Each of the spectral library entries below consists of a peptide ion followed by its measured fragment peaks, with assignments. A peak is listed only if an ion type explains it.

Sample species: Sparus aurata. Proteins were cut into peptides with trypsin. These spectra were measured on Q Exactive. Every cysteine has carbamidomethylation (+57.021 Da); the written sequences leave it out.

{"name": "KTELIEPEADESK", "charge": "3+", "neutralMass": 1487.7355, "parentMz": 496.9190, "mz_values": [775.341,388.174,472.274,549.248,585.357,234.143,678.289,129.102,227.101,199.106,147.112,714.398,413.164,557.362,478.212,345.174,660.279,344.179,363.185,454.263,209.091,542.206,231.096,444.279,886.372,130.086,243.132,567.347,298.138,359.190,212.138,341.180,316.112,216.133,213.122,696.388,215.138,379.169,230.148,298.102,356.215], "intensity_values": [100,75,72,65,63,56,47,45,32,29,26,25,23,23,23,22,21,20,19,17,16,16,15,14,14,14,13,12,12,11,10,9,9,9,8,8,8,8,8,7,7], "label": ["y7","y7²⁺","b4","y5","b5","y2","y6","y1-H2O","EP internal","EP-CO internal","y1","b6","PEAD internal","a5","y4","y3-H2O","y6-H2O","TEL internal","y3","b4-H2O","EP-H2O internal","PEADE internal","y4-NH3²⁺","a4","y8-H2O","y1-NH3","EL internal","b5-H2O","PEA internal","b3","b2-H2O","b3-H2O","EAD internal","y2-H2O","b2-NH3","b6-H2O","EL-CO internal","y7-H2O²⁺","b2","EAD-H2O internal","ELI internal"]}
How sure: 99%

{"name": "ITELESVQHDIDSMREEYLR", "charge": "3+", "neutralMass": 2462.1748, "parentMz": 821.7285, "mz_values": [1004.461,939.439,1125.523,1003.959,175.118,197.127,326.169,782.361,1125.024,1060.501,215.138,846.890,542.264,344.180,187.143,846.386,1175.549,895.922,784.034,837.878,1083.514,451.264], "intensity_values": [100,86,72,71,59,58,54,48,45,44,43,42,38,37,36,35,34,32,25,25,24,21], "label": ["y16²⁺ 13C","y15²⁺","y18²⁺ 13C","y16²⁺","y1","b2-H2O","b3-H2O","y12²⁺","y18²⁺","y17²⁺","b2","y13²⁺ 13C","y8²⁺","b3","a2","y13²⁺","y19²⁺","y14²⁺","y19³⁺","y13-NH3²⁺","y8","y3"]}
How sure: 99%

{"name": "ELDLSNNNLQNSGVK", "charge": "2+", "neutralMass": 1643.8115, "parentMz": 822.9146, "mz_values": [215.138,1174.578,340.149,504.276,358.159,129.102,225.122,1087.540,632.331,201.123,147.112,1157.548,973.504,859.463,615.306,130.086,1402.692,390.233,229.117,745.417,243.133,316.149,303.202,540.264,228.134,157.096,1070.519,298.140,173.127], "intensity_values": [100,90,81,70,69,64,61,58,54,50,49,44,43,34,32,31,30,26,26,26,22,21,18,17,16,16,14,13,12], "label": ["a2","y11","b3-H2O","y5","b3","y1-H2O","b2-H2O","y10","y6","LS internal","y1","y11-NH3","y9","y8","y6-NH3","y1-NH3","y13","y4","LD internal","y7","b2","DLS internal","y3","b5-H2O","NL internal","GV internal","y10-NH3","DLS-H2O internal","LS-CO internal"]}
How sure: 99%